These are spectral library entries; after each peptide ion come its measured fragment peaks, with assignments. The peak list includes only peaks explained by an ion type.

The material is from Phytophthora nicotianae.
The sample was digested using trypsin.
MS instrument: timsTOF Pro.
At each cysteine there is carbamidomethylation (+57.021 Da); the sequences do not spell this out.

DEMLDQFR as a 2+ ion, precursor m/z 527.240
{809.400, 9341} [y6]|{678.362, 10000} [y5]|{565.274, 6797} [y4]|{489.203, 392} [b4]|{450.246, 1503} [y3]
Match confidence: probable